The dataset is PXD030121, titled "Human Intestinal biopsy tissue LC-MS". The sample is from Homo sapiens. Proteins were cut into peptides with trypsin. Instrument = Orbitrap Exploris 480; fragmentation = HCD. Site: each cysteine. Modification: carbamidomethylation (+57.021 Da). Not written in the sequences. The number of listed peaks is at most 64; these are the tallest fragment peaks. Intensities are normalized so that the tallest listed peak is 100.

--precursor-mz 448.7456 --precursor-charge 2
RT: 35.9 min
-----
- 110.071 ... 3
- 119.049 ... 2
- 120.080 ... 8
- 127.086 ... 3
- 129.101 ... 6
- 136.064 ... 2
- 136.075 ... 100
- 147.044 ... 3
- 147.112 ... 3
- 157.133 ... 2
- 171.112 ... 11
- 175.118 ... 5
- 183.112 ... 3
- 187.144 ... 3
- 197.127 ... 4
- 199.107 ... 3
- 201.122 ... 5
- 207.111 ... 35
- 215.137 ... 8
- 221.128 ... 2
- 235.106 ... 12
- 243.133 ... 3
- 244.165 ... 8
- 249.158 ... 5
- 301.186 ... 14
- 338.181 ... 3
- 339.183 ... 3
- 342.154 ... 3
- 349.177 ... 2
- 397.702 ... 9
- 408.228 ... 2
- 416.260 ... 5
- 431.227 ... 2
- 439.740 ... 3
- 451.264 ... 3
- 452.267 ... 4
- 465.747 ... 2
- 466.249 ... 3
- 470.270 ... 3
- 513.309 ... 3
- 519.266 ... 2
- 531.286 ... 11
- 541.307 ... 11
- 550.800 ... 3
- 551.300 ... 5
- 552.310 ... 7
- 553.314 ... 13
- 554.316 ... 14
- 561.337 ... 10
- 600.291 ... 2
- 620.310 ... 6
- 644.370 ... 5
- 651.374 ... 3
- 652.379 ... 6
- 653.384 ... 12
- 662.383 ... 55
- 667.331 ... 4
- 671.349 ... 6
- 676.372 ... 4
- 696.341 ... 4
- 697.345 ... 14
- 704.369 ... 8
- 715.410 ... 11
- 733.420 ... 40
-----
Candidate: YATLFGPK
P(correct): 0.99
Precursor mass error: -4.1 ppm; Bond coverage: 6 of 7; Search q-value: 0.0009; Species: Homo sapiens; Neutral mass: 895.477 Da; Order taken from the database: L4-F5
Fragment ions:
-----
- 110.071 ... 3 (?)
- 119.049 ... 2 (?)
- 120.080 ... 8 (immonium F)
- 127.086 ... 3 (?)
- 129.101 ... 6 (y1-H2O)
- 136.064 ... 2 (?)
- 136.075 ... 100 (immonium Y)
- 147.044 ... 3 (?)
- 147.112 ... 3 (y1)
- 157.133 ... 2 (?)
- 171.112 ... 11 (?)
- 175.118 ... 5 (?)
- 183.112 ... 3 (?)
- 187.144 ... 3 (internal TL-CO)
- 197.127 ... 4 (internal TL-H2O)
- 199.107 ... 3 (?)
- 201.122 ... 5 (?)
- 207.111 ... 35 (a2)
- 215.137 ... 8 (internal TL)
- 221.128 ... 2 (?)
- 235.106 ... 12 (b2)
- 243.133 ... 3 (?)
- 244.165 ... 8 (y2)
- 249.158 ... 5 (?)
- 301.186 ... 14 (y3)
- 338.181 ... 3 (?)
- 339.183 ... 3 (?)
- 342.154 ... 3 (?)
- 349.177 ... 2 (?)
- 397.702 ... 9 (?)
- 408.228 ... 2 (?)
- 416.260 ... 5 (?)
- 431.227 ... 2 (b4-H2O)
- 439.740 ... 3 (precursor-H2O²⁺)
- 451.264 ... 3 (?)
- 452.267 ... 4 (?)
- 465.747 ... 2 (?)
- 466.249 ... 3 (?)
- 470.270 ... 3 (?)
- 513.309 ... 3 (?)
- 519.266 ... 2 (?)
- 531.286 ... 11 (?)
- 541.307 ... 11 (?)
- 550.800 ... 3 (?)
- 551.300 ... 5 (?)
- 552.310 ... 7 (?)
- 553.314 ... 13 (?)
- 554.316 ... 14 (?)
- 561.337 ... 10 (y5)
- 600.291 ... 2 (?)
- 620.310 ... 6 (?)
- 644.370 ... 5 (y6-H2O)
- 651.374 ... 3 (?)
- 652.379 ... 6 (?)
- 653.384 ... 12 (?)
- 662.383 ... 55 (y6)
- 667.331 ... 4 (?)
- 671.349 ... 6 (?)
- 676.372 ... 4 (?)
- 696.341 ... 4 (?)
- 697.345 ... 14 (?)
- 704.369 ... 8 (?)
- 715.410 ... 11 (y7-H2O)
- 733.420 ... 40 (y7)
-----